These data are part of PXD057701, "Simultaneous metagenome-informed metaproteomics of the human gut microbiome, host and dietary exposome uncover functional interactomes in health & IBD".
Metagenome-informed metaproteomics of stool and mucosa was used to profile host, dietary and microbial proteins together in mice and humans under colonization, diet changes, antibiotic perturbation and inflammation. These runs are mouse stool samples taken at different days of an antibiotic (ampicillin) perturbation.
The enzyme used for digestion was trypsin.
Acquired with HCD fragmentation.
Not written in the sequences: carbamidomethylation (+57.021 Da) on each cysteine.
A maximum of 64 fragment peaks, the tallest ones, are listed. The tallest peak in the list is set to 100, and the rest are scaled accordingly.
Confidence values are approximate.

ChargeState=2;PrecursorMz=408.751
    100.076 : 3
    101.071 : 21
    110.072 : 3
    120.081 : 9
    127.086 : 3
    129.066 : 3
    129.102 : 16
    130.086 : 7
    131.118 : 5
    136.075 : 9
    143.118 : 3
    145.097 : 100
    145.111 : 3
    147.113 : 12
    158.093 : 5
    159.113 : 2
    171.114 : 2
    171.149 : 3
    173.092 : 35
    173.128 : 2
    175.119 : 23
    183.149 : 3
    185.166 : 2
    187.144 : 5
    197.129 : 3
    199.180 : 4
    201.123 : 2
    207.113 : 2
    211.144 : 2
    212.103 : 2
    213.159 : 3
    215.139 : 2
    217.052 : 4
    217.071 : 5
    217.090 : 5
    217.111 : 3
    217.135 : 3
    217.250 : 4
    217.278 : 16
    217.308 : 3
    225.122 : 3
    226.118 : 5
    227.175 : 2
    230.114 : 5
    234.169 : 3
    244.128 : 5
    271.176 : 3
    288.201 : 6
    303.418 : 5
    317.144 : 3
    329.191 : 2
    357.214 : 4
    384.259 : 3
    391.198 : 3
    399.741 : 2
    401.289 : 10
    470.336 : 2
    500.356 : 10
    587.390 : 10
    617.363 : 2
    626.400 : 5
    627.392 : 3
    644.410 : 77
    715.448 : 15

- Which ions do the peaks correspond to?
  175.12 [y1 +R] | 288.20 [y2 +L] | 401.29 [y3 +L] | 500.36 [y4 +V] | 587.39 [y5 +S] | 644.41 [y6 +G] | 715.45 [y7 +A] | 173.09 [b2 +TA] | 230.11 [b3 +G] | 317.14 [b4 +S] | 158.09 [y1-17] | 271.18 [y2-17] | 384.26 [y3-17] | 626.40 [y6-18] | 212.10 [b3-18] | 145.10 [a2] | 101.07 [int AG-28] | 129.07 [int AG] | 185.17 [int VL-28] | 199.18 [int LL-28] | 213.16 [int VL] | 226.12 [int GSV-18] | 227.18 [int LL] | 244.13 [int GSV] | 357.21 [int GSVL]

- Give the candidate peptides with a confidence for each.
  TAGSVLLR (95%)